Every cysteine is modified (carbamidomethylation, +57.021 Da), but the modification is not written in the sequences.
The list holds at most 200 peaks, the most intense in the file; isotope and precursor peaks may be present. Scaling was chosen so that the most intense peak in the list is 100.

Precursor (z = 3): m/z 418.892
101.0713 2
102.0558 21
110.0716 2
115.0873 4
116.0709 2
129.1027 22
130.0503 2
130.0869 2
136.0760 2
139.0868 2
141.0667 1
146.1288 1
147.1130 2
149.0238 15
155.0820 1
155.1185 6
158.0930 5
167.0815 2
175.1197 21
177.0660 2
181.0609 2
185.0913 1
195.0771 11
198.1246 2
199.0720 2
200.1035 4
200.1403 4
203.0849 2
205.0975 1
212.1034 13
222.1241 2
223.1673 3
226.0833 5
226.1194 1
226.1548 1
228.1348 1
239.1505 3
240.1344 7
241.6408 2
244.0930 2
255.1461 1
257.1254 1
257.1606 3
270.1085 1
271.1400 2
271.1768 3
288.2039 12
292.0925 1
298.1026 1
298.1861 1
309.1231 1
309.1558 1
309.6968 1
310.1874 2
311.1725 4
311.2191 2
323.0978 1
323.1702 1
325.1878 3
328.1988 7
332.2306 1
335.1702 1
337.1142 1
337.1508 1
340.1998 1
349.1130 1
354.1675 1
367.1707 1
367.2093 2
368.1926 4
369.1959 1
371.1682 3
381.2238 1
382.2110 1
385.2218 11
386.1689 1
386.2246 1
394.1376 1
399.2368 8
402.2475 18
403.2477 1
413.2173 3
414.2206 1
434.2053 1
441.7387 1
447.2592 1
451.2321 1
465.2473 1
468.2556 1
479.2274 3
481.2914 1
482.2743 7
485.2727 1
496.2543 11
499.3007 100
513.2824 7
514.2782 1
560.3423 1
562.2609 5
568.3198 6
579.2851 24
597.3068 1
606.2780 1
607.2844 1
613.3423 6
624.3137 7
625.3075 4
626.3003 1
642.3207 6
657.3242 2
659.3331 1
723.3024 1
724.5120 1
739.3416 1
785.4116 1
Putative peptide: KQAANENPNIR
Assignment confidence: 99%
Formula: C51H87N19O18; Protein match: Cyclohex-1-ene-1-carbonyl-CoA dehydrogenase (HMPREF9195_00088, A0AA87THK4); Location: 311-321; Residues whose order the peaks leave open: K1-Q2
Annotation: {"101.0713": "imm. Q", "102.0558": "imm. E", "158.0930": "y1-NH3", "175.1197": "y1", "200.1035": "internal QA", "200.1403": "internal NI-CO", "212.1034": "internal NP", "226.0833": "internal NE-H2O", "228.1348": "internal NI", "239.1505": "b2-H2O", "240.1344": "b2-NH3", "241.6408": "y4-NH3^2", "244.0930": "internal NE", "257.1254": "internal AAN", "257.1606": "b2", "271.1400": "internal QAA", "271.1768": "y2-NH3", "288.2039": "y2", "310.1874": "b3-H2O", "311.1725": "b3-NH3", "325.1878": "internal PNI", "328.1988": "b3", "381.2238": "b4-H2O", "382.2110": "b4-NH3", "385.2218": "y3-NH3", "386.1689": "internal AANE", "386.2246": "y3-NH3 isotope", "399.2368": "b4", "402.2475": "y3", "403.2477": "y3 isotope", "413.2173": "prec-NH3^3", "481.2914": "y4-H2O", "482.2743": "y4-NH3", "496.2543": "b5-NH3", "499.3007": "y4", "513.2824": "b5", "613.3423": "y5", "624.3137": "b6-H2O", "642.3207": "b6", "739.3416": "b7-NH3"}

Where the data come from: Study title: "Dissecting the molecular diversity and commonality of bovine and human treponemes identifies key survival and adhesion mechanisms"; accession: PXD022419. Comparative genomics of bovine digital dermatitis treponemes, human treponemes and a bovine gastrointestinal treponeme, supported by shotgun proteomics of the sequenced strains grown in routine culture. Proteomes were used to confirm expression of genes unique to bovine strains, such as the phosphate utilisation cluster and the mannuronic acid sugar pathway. Sample details: organism: Treponema sp. T19; material: cell pellet. Digestion of the proteins employed trypsin. MS used: Q Exactive.